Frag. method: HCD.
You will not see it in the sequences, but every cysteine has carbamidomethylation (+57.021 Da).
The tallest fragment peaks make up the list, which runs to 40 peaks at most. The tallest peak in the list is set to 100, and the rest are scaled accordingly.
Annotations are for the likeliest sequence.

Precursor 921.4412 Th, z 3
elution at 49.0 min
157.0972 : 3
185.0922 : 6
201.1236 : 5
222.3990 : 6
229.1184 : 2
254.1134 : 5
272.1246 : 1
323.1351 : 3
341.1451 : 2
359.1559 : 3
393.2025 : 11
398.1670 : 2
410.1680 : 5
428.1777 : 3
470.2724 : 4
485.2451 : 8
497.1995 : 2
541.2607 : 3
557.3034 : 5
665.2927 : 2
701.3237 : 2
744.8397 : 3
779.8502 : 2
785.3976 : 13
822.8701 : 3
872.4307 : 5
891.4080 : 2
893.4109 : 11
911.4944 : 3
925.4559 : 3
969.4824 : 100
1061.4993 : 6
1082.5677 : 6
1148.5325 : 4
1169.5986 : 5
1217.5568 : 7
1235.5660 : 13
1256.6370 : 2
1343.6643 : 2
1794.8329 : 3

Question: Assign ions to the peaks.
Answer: 470.27 (y4); 557.30 (y5 +S); 785.40 (y7 +PM); 393.20 (y7++); 872.43 (y8 +S); 969.48 (y9 +P); 485.25 (y9++); 1082.57 (y10 +L); 1169.60 (y11 +S); 1256.64 (y12 +S); 1343.66 (y13 +S); 229.12 (b2 +N[Deamidated]L); 541.26 (b6); 893.41 (b10); 1061.50 (b12 +PA); 1148.53 (b13 +S); 1235.57 (b14 +S); 1217.56 (b14-H2O); 701.32 (b16-H2O++); 744.84 (b17-H2O++); 201.12 (a2); 157.10 (int(SP-CO)); 185.09 (int(SP)); 254.11 (int(SSP-H2O)); 272.12 (int(SSP)); 359.16 (int(SSPS))

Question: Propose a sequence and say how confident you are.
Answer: N[Deamidated]LGPASGHGTPASSPSSSSLPSPMSPTPR
P(correct): 0.99
Other possibilities: none in contention

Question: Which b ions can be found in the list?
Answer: b2, b6, b10, b12, b13 and b14.

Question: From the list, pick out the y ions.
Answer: y4, y5, y7, y8, y9, y10, y11, y12 and y13.

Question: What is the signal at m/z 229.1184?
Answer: Peak at m/z 229.1184, assigned b2: the first 2 residues (NL), charge 1+.